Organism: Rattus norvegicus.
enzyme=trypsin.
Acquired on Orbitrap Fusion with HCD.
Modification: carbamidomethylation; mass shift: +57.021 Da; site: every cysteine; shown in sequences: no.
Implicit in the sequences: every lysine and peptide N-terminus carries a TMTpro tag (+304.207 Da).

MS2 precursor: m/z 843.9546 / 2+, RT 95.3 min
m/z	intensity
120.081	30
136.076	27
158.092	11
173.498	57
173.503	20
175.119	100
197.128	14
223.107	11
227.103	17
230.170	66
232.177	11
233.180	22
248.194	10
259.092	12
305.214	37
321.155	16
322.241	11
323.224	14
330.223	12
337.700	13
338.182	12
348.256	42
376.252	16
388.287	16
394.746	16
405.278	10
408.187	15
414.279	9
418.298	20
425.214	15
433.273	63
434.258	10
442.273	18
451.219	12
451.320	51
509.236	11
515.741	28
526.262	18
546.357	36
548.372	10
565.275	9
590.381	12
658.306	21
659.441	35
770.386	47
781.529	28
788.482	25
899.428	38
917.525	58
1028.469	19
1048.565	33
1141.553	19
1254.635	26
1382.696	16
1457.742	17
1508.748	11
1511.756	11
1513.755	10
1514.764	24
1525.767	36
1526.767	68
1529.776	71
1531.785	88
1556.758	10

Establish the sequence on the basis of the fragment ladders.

With m/z 843.9546 and charge 2+, the precursor has a neutral mass of 1685.895 Da.

y ions, from the C-terminus, starting at water plus a proton (19.018):
y1 175.119: +156.101 = R
y2 338.182: +163.063 = Y
y3 425.214: +87.032 = S
y4 526.262: +101.048 = T
y6 770.386: +244.124 = perhaps F + P, or L/I + M (order unknown)
y7 899.428: +129.042 = E
y8 1028.469: +129.041 = E
y9 1141.553: +113.084 = L/I
y10 1254.635: +113.082 = L/I
End of the y ladder to MH+: 432.27 = Q with the terminal +304.21

Stepping through the b ions from the N-terminus, beginning from a proton (1.007):
b1 433.273: +432.266 = Q with the terminal +304.21
b2 546.357: +113.084 = L/I
b3 659.441: +113.084 = L/I
b4 788.482: +129.041 = E
b5 917.525: +129.043 = E
b6 1048.565: +131.040 = M

From b 1048.565, y 526.262 and the neutral mass: 113.08 = L/I

Spectrum assigned to QLLEEMLTSYR (calc. 1685.898 Da). Caveat: nothing in these steps tells L from I.

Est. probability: 0.99
Annotation: 175.119 -> y(1) | 338.182 -> y(2) | 425.214 -> y(3) | 526.262 -> y(4) | 770.386 -> y(6) | 899.428 -> y(7) | 1028.469 -> y(8) | 1141.553 -> y(9) | 1254.635 -> y(10) | 433.273 -> b(1) | 546.357 -> b(2) | 659.441 -> b(3) | 788.482 -> b(4) | 917.525 -> b(5) | 1048.565 -> b(6) | 158.092 -> y(1)-NH3 | 321.155 -> y(2)-NH3 | 408.187 -> y(3)-NH3 | 509.236 -> y(4)-NH3 | 405.278 -> a(1) | 136.076 -> imm Y | 305.214 -> whole tag